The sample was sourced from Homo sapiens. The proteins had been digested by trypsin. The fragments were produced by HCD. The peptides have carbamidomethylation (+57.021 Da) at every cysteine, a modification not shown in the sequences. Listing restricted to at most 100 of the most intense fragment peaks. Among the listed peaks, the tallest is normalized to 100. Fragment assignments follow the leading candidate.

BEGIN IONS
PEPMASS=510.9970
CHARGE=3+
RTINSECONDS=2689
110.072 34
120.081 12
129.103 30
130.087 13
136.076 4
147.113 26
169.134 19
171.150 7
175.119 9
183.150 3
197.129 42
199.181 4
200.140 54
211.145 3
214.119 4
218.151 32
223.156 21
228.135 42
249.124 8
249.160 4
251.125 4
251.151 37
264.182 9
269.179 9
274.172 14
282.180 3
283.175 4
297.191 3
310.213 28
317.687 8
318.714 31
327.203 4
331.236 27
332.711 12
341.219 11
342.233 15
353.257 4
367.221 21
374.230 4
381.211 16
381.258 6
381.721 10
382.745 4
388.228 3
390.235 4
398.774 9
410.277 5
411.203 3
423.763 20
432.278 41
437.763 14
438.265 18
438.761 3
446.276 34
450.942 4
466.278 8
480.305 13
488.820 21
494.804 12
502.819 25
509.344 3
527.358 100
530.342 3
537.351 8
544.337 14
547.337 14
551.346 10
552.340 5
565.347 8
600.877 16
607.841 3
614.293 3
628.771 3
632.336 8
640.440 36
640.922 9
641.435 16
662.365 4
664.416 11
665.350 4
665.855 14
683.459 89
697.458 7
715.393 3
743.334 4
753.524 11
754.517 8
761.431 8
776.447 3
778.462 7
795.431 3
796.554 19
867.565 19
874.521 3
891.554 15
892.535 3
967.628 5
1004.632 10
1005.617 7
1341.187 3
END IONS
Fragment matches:
147.113 y1 +K
218.151 y2 +A
331.236 y3 +I
527.358 y5 +PV
264.182 y5^2
640.440 y6 +I
753.524 y7 +I
867.565 y8 +N
640.922 y12^2
697.458 y13^2 +L
251.151 b2 +HL
466.278 b4 +SK
565.347 b5 +V
283.175 b5^2
664.416 b6 +V
332.711 b6^2
778.462 b7 +N
891.554 b8 +I
446.276 b8^2
1004.632 b9 +I
502.819 b9^2
551.346 b10^2 +P
600.877 b11^2 +V
129.103 y1-H2O
130.087 y1-NH3
200.140 y2-H2O
547.337 b5-H2O
274.172 b5-H2O^2
761.431 b7-NH3
874.521 b8-NH3
437.763 b8-NH3^2
223.156 a2
537.351 a5
169.134 PV-CO internal
183.150 IP-CO internal
197.129 PV internal
211.145 IP internal
214.119 VN internal
228.135 NI internal
310.213 IPV internal
327.203 VNI internal
341.219 NII internal
110.072 imm. H
Proposed peptide: HLSKVVNIIPVIAK (confidence 0.99)
Calculated mass: 1529.9657 Da
Precursor mass error: +2.2 ppm
Explained intensity: 60%
Bonds covered: 12 of 13
Protein: Neuronal-specific septin-3 (SEPTIN3, Q9UH03)
Residues: 195-208
Protein's organism: Homo sapiens
Residues whose order the peaks leave open: S3-K4